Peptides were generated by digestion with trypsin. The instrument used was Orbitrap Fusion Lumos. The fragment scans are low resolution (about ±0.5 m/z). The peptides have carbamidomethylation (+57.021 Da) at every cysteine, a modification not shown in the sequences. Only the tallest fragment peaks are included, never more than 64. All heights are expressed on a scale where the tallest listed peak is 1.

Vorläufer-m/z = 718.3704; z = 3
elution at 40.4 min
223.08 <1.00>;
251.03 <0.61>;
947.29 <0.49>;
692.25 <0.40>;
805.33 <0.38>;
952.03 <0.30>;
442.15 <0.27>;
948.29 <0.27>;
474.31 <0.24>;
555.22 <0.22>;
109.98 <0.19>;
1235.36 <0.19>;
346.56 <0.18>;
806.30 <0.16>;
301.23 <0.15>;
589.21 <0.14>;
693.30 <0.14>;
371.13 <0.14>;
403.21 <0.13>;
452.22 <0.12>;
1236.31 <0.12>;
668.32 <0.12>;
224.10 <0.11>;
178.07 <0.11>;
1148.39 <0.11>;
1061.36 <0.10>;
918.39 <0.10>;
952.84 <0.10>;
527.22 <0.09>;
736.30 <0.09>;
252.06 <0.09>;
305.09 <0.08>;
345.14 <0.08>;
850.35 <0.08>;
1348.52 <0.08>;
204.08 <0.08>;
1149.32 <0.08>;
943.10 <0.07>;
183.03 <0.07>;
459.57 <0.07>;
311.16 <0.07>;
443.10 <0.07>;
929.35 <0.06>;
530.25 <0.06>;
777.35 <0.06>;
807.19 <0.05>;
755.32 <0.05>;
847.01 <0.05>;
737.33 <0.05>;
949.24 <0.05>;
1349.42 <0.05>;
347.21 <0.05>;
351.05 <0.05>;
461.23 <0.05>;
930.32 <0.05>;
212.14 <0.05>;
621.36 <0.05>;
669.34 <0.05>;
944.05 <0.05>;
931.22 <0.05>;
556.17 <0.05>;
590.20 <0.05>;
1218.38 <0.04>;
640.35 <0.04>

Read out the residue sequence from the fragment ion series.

Precursor m/z 718.3704 at 3+ works out to 2152.089 Da neutral mass.

The y ladder begins at 19.018 (water plus a proton) and is read from the C-terminus:
y2 204.08: +185.06 = a mass that would fit A + N, or G + K/Q
y3 305.09: +101.01 = T
y4 452.22: +147.13 = F
y5 589.21: +136.99 = H
y6 736.30: +147.09 = F
y7 850.35: +114.05 = N
y8 947.29: +96.94 = P
y9 1061.36: +114.07 = N
y10 1148.39: +87.03 = S
y11 1235.36: +86.97 = S
y12 1348.52: +113.16 = L/I
What remains between the final y ion and the whole peptide (MH+)? 804.58 = a gap, not read here

b ladder as read from the N-terminus, with a proton (1.007) as the base:
b2 251.03: +250.02 = a mass that would fit H + L/I, or S + Y
b4 461.23: +210.20 = a mass that would fit L/I + P
b5 621.36: +160.13 = C(+57.02)
b6 692.25: +70.89 = A
b7 805.33: +113.08 = L/I
b8 918.39: +113.06 = L/I

What the steps support is (250.02 Da)(210.20 Da)CALLSSNPNFHFT(185.06 Da); they leave the rest open. Read L as L or I.

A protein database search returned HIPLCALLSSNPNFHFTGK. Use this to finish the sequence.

250.02 = HI (calculated 250.143)
210.20 = PL (calculated 210.137)
185.06 = GK (calculated 185.116)
Total: 2152.089 Da calculated, 2152.089 Da from the precursor.

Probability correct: 99%
What each peak is: [(223.08, "a2"), (251.03, "b2"), (947.29, "y8"), (692.25, "b6"), (805.33, "b7"), (952.03, "y17(2+)"), (948.29, "y8 13C"), (474.31, "y8(2+)"), (109.98, "H immonium"), (1235.36, "y11"), (346.56, "b6(2+)"), (806.30, "b7 13C"), (589.21, "y5"), (693.30, "b6 13C"), (403.21, "b7(2+)"), (452.22, "y4"), (1236.31, "y11 13C"), (1148.39, "y10"), (1061.36, "y9"), (918.39, "b8"), (736.30, "y6"), (305.09, "y3"), (850.35, "y7"), (1348.52, "y12"), (204.08, "y2"), (1149.32, "y10 13C"), (459.57, "b8(2+)"), (311.16, "b5(2+)"), (929.35, "y8-H2O"), (777.35, "a7"), (847.01, "y15(2+)"), (737.33, "y6 13C"), (1349.42, "y12 13C"), (461.23, "b4"), (621.36, "b5"), (590.20, "y5 13C")]